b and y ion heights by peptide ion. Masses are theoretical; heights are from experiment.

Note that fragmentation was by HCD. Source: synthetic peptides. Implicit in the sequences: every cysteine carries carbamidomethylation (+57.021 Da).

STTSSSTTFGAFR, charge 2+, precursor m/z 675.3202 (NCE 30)
175.119  0.197 (y1)
189.087  0.444 (b2)
290.135  0.039 (b3)
322.187  0.137 (y2)
377.167  0.066 (b4)
393.224  0.040 (y3)
450.246  0.377 (y4)
464.199  0.057 (b5)
487.241  0.029 (y9^2+)
530.757  0.042 (y10^2+)
581.280  0.123 (y11^2+)
597.314  0.446 (y5)
698.362  0.579 (y6)
799.410  0.632 (y7)
886.442  0.942 (y8)
973.474  1.000 (y9)
1060.506  0.802 (y10)
1161.553  0.455 (y11)

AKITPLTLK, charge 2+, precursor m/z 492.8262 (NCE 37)
147.113  0.255 (y1)
200.139  0.579 (b2)
256.166  0.009 (b5^2+)
260.197  0.181 (y2)
286.194  0.012 (y5^2+)
313.223  0.180 (b3)
361.245  0.430 (y3)
363.231  0.012 (b7^2+)
414.271  0.042 (b4)
457.308  0.060 (y8^2+)
474.329  0.088 (y4)
511.324  0.012 (b5)
571.381  1.000 (y5)
624.408  0.024 (b6)
672.429  0.640 (y6)
725.456  0.017 (b7)
785.513  0.571 (y7)
913.608  0.020 (y8)

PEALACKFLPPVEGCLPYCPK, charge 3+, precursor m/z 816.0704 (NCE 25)
147.113  0.022 (y1)
227.103  0.157 (b2)
244.166  0.087 (y2)
298.140  0.148 (b3)
404.196  0.040 (y3)
411.224  0.073 (b4)
459.231  0.037 (b8^2+)
482.261  0.041 (b5)
515.773  0.027 (b9^2+)
562.249  0.024 (y9^2+)
564.299  0.067 (b10^2+)
612.826  0.053 (b11^2+)
660.310  0.046 (y11^2+)
662.360  0.097 (b12^2+)
664.312  0.328 (y5)
708.836  1.000 (y12^2+)
726.881  0.077 (b13^2+)
755.392  0.042 (b14^2+)
765.378  0.032 (y13^2+)
770.387  0.067 (b7)
777.396  0.096 (y6)
835.407  0.047 (b15^2+)
917.455  0.096 (b8)
937.427  0.040 (y7)
994.448  0.164 (y8)
1018.494  0.077 (y17^2+)
1030.539  0.570 (b9)
1075.036  0.101 (y18^2+)
1123.491  0.150 (y9)
1319.612  0.128 (y11)
1416.665  0.122 (y12)

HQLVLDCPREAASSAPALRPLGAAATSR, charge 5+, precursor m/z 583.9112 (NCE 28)
175.119  0.048 (y1)
266.125  0.090 (b2)
363.199  0.034 (y3)
379.209  0.033 (b3)
427.586  0.303 (y13^3+)
434.236  0.051 (y4)
478.277  0.065 (b4)
505.273  0.030 (y5)
556.830  0.112 (y11^2+)
591.361  0.030 (b5)
592.349  0.216 (y12^2+)
624.811  0.029 (b10^2+)
633.331  0.017 (y7)
640.875  1.000 (y13^2+)
660.330  0.115 (b11^2+)
695.848  0.058 (b12^2+)
706.388  0.060 (b6)
719.910  0.019 (y15^2+)
739.364  0.076 (b13^2+)
782.880  0.139 (b14^2+)
804.425  0.043 (b23^3+)
818.399  0.071 (b15^2+)
843.468  0.033 (y9)

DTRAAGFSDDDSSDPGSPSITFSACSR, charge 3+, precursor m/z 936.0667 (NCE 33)
175.119  0.314 (y1)
262.151  0.085 (y2)
373.183  0.086 (b3)
493.219  0.135 (y4)
580.251  0.432 (y5)
683.825  0.084 (y13^2+)
719.347  0.206 (b7)
727.319  0.308 (y6)
806.379  0.171 (b8)
828.367  1.000 (y7)
828.370  1.000 (y16^2+)
921.406  0.242 (b9)
941.451  0.224 (y8)
1028.483  0.272 (y9)
1036.433  0.194 (b10)
1125.536  0.991 (y10)
1151.460  0.189 (b11)
1212.568  0.150 (y11)
1269.589  0.148 (y12)
1325.524  0.212 (b13)
1366.642  0.208 (y13)
1440.551  0.542 (b14)

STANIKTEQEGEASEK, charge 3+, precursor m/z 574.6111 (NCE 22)
147.113  0.015 (y1)
189.087  0.240 (b2)
260.124  0.016 (b3)
363.187  0.015 (y3)
374.167  0.029 (b4)
375.169  0.018 (y7^2+)
423.222  0.019 (b8^2+)
434.225  0.028 (y4)
439.199  0.031 (y8^2+)
487.251  0.076 (b5)
503.720  0.008 (y9^2+)
551.772  0.056 (b10^2+)
563.267  0.072 (y5)
580.283  0.019 (b11^2+)
618.291  0.171 (y11^2+)
620.289  0.133 (y6)
644.804  0.014 (b12^2+)
674.833  0.124 (y12^2+)
680.323  0.006 (b13^2+)
723.839  0.020 (b14^2+)
731.855  0.322 (y13^2+)
749.331  0.105 (y7)
767.373  1.000 (y14^2+)
817.897  0.021 (y15^2+)
845.436  0.025 (b8)
877.390  0.026 (y8)
973.495  0.011 (b9)

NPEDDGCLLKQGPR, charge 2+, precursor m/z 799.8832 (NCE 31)
175.119  0.078 (y1)
212.103  0.184 (b2)
272.172  0.087 (y2)
329.193  0.287 (y3)
341.146  0.137 (b3)
456.173  0.108 (b4)
457.252  0.378 (y4)
514.787  0.158 (y9^2+)
571.199  0.106 (b5)
572.301  0.139 (y10^2+)
585.347  0.316 (y5)
629.814  0.121 (y11^2+)
694.335  0.175 (y12^2+)
698.431  0.182 (y6)
742.862  1.000 (y13^2+)
788.252  0.035 (b7)
811.515  0.156 (y7)
901.336  0.043 (b8)
971.545  0.083 (y8)
1014.420  0.055 (b9)
1028.567  0.346 (y9)
1142.515  0.029 (b10)
1143.594  0.216 (y10)
1258.621  0.334 (y11)
1270.573  0.025 (b11)
1387.663  0.140 (y12)

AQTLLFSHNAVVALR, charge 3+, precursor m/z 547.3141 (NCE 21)
175.119  0.017 (y1)
200.103  0.249 (b2)
301.151  0.071 (b3)
359.240  0.032 (y3)
414.235  0.021 (b4)
458.309  0.097 (y4)
483.778  0.058 (y9^2+)
527.319  0.032 (b5)
542.283  0.103 (b10^2+)
557.312  0.131 (y10^2+)
557.377  0.026 (y5)
591.817  0.032 (b11^2+)
613.854  0.232 (y11^2+)
628.414  0.016 (y6)
670.396  0.241 (y12^2+)
720.920  1.000 (y13^2+)
742.457  0.020 (y7)
1083.558  0.018 (b10)

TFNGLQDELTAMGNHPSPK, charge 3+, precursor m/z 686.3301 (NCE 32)
147.113  0.051 (y1)
244.166  0.362 (y2)
249.123  0.747 (b2)
331.198  0.120 (y3)
363.166  0.077 (b3)
368.690  0.060 (y7^2+)
420.188  0.120 (b4)
428.250  0.635 (y4)
434.211  0.125 (y8^2+)
469.729  0.101 (y9^2+)
520.253  0.138 (y10^2+)
533.272  0.033 (b5)
565.309  0.132 (y5)
576.795  0.050 (y11^2+)
641.316  0.129 (y12^2+)
679.352  0.115 (y6)
698.830  0.125 (y13^2+)
736.374  0.866 (y7)
762.859  0.313 (y14^2+)
819.401  0.053 (y15^2+)
847.912  0.320 (y16^2+)
867.414  0.666 (y8)
904.933  0.487 (y17^2+)
907.412  0.034 (b17^2+)
938.451  0.793 (y9)
1039.499  1.000 (y10)
1152.583  0.379 (y11)
1281.626  0.124 (y12)
1378.631  0.042 (b13)
1396.653  0.266 (y13)
1524.711  0.112 (y14)

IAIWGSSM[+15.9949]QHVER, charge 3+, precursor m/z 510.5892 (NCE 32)
175.119  0.151 (y1)
185.128  0.583 (b2)
270.648  0.008 (y4^2+)
298.213  0.094 (b3)
304.162  0.171 (y2)
403.230  0.157 (y3)
408.195  0.039 (y6^2+)
451.711  0.148 (y7^2+)
484.292  0.031 (b4)
495.227  0.203 (y8^2+)
523.738  0.913 (y9^2+)
540.289  0.193 (y4)
616.777  1.000 (y10^2+)
668.347  0.130 (y5)
673.320  0.117 (y11^2+)
678.324  0.007 (b12^2+)
708.838  0.073 (y12^2+)
815.383  0.045 (y6)
902.415  0.073 (y7)
989.447  0.067 (y8)
1046.468  0.267 (y9)
1232.548  0.050 (y10)